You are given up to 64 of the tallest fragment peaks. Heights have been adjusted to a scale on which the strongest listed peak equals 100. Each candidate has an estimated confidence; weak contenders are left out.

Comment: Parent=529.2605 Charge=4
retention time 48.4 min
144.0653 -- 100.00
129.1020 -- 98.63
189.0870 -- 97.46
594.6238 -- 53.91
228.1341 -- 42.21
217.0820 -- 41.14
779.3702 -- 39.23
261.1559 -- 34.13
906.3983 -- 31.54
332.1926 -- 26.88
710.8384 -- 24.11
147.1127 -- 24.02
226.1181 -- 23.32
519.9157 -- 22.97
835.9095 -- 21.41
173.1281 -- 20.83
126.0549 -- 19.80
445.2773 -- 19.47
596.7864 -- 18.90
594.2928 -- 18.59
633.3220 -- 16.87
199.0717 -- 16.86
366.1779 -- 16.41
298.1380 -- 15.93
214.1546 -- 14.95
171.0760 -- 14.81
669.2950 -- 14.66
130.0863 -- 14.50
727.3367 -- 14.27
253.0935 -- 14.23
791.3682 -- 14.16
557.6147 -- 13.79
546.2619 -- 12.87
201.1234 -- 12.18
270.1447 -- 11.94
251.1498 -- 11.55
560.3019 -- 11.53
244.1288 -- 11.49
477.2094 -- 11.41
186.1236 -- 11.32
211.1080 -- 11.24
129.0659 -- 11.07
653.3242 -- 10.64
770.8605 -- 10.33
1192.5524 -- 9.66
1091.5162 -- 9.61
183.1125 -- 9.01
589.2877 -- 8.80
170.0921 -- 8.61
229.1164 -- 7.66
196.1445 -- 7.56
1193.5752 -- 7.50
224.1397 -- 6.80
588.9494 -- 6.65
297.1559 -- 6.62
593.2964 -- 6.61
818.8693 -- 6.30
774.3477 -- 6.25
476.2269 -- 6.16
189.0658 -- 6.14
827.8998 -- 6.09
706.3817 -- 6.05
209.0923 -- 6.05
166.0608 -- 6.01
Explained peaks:
147.1127 y1
261.1559 y2
332.1926 y3
445.2773 y4
560.3019 y5
791.3682 y7
906.3983 y8
1091.5162 y10
546.2619 y10^2
1192.5524 y11
596.7864 y11^2
653.3242 y12^2
710.8384 y13^2
779.3702 y14^2
519.9157 y14^3
835.9095 y15^2
557.6147 y15^3
633.3220 y17^3
217.0820 b2
476.2269 b13^3
129.1020 y1-H2O
130.0863 y1-NH3
244.1288 y2-NH3
774.3477 y7-NH3
770.8605 y14-NH3^2
199.0717 b2-H2O
298.1380 b3-H2O
189.0870 a2
173.1281 int TV-CO
183.1125 int TV-H2O
186.1236 int GK
201.1234 int TV
228.1341 int VQ
229.1164 int DI
251.1498 int IH
253.0935 int HD
366.1779 int IHD
Sequence: DTVQIHDITGKDCQDIANK
Confidence in the match: very strong, 99%
Mods: none
Chemical formula: C87H144N26O33S
Theoretical neutral mass: 2113.0110 Da
Matched intensity: 67%
Backbone bonds with an ion: 15 of 18
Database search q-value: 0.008
Source protein: Fibrinogen gamma chain (FGG, P02679)
Taxon: Homo sapiens
Stretches of unproven order: D1-T2, V3-Q4, G10-K11

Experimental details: The material is from Homo sapiens. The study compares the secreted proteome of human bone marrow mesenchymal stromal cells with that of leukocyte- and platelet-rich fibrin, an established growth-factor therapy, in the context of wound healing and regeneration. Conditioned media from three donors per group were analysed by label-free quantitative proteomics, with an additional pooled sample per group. Sample details: material: L-PRF conditioned medium; extract: conditioned medium, 3 kDa ultrafiltration. Peptides were generated by digestion with trypsin. Spectra were recorded on LTQ Orbitrap Elite using HCD fragmentation.